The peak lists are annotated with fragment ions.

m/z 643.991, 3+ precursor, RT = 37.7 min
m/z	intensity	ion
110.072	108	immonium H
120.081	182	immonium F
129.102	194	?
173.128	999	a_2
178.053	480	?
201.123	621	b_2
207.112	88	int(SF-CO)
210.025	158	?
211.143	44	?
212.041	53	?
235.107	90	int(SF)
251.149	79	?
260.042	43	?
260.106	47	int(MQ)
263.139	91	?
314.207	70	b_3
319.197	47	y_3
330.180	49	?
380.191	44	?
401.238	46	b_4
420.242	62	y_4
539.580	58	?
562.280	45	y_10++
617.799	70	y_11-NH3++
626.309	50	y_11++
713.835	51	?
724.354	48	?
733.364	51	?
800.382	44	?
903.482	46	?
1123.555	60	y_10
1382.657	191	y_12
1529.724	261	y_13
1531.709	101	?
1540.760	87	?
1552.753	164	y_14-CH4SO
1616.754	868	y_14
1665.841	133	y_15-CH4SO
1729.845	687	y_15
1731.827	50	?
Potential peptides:
- SLLSFMQGYM(ox)KHATKTA, confident, 99%
Molecular formula: C85H136N22O25S2
Theoretical neutral mass: 1928.9488 Da
Explained intensity: 73%
Source protein: Apolipoprotein C-III (APOC3, P02656)
Position in protein: 27-43
Precursor neutral mass: 1928.951 Da

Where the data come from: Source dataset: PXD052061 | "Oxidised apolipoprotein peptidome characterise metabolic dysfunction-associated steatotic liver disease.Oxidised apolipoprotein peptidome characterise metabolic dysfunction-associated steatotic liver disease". The sample originates from Homo sapiens. Experimental condition: material: serum. The analysis was done without digesting the sample with a protease. Tandem mass spectra were obtained on Q Exactive.